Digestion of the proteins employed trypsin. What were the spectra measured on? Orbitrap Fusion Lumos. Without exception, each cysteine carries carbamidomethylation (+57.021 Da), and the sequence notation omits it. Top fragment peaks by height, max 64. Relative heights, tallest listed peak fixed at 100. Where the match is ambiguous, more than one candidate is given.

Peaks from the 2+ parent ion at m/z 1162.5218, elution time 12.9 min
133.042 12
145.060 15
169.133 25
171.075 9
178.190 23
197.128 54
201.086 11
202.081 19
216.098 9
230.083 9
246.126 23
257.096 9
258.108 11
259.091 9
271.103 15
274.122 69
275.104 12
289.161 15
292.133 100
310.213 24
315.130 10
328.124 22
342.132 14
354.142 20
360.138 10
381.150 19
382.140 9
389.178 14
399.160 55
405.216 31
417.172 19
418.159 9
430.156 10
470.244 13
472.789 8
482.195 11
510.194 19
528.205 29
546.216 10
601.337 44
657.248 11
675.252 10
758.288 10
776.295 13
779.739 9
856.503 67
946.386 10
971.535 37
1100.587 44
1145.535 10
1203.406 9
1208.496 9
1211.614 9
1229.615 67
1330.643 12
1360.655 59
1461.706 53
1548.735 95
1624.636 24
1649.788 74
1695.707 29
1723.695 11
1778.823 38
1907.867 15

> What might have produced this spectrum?
SGGSGAEETSTMEEDRVPVICI, 99%

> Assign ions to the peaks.
292.13 [y2]; 405.22 [y3]; 601.34 [y5]; 856.50 [y7]; 971.54 [y8]; 1229.62 [y10]; 1360.66 [y11]; 1461.71 [y12]; 1548.74 [y13]; 1649.79 [y14]; 1778.82 [y15]; 1907.87 [y16]; 145.06 [b2]; 202.08 [b3]; 417.17 [b6]; 546.22 [b7]; 675.25 [b8]; 776.30 [b9]; 1624.64 [b16]; 1723.70 [b17]; 274.12 [y2-H2O]; 1211.61 [y10-H2O]; 271.10 [b4-H2O]; 328.12 [b5-H2O]; 399.16 [b6-H2O]; 528.21 [b7-H2O]; 657.25 [b8-H2O]; 758.29 [b9-H2O]; 389.18 [a6]; 1695.71 [a17]; 169.13 [VP-CO internal]; 197.13 [VP internal]; 201.09 [AE internal]; 216.10 [SGA internal]; 258.11 [GAE internal]; 259.09 [EE internal]; 310.21 [PVI internal]; 360.14 [EET internal]; 470.24 [PVIC internal]; 133.04 [C(cam) immonium]

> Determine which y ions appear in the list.
y2, y3, y5, y7, y8, y10, y11, y12, y13, y14, y15 and y16.

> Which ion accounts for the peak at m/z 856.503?
The peak at m/z 856.503 is assigned to y7, which represents the last 7 residues (RVPVICI), charge 1+.

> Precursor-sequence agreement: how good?
Error in ppm: -0.8 (calculated m/z 1162.5227).

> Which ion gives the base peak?
The peak at m/z 292.133 comes from y2, that is, the last 2 residues (CI), charge 1+.